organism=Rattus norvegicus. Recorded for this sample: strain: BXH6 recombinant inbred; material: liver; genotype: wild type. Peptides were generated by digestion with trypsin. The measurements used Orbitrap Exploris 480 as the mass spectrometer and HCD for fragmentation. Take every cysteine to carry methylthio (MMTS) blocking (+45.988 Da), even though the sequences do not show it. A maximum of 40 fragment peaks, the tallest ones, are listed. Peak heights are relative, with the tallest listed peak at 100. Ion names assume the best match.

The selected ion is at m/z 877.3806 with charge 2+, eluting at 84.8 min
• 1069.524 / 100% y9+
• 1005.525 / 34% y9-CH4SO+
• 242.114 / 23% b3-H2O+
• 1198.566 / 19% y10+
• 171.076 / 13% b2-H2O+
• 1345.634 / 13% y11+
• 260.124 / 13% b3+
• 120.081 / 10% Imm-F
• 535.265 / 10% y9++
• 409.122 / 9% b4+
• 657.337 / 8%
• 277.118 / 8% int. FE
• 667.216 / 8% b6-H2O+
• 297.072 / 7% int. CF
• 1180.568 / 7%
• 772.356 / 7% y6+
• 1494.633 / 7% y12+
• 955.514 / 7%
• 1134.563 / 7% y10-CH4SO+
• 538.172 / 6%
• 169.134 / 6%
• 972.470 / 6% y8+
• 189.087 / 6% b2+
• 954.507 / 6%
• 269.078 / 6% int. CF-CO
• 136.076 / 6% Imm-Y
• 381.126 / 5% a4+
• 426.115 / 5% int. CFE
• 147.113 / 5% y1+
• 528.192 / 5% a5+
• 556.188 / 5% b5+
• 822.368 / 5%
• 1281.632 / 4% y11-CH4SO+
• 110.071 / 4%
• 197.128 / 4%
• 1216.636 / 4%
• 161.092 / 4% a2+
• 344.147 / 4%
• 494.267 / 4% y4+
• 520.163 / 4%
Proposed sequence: TSACFEPSLDYM(ox)VTK 99%
Modified residues: oxidation on M12
Monoisotopic mass: 1752.7409 Da
Mass error: +3.3 ppm
Intensity explained: 84%
Cleavages seen: 9 of 14
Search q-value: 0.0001
Taxon: Rattus norvegicus
Residues the ladder does not order: T1-S2, S8-L9, D10-Y11, M12-T14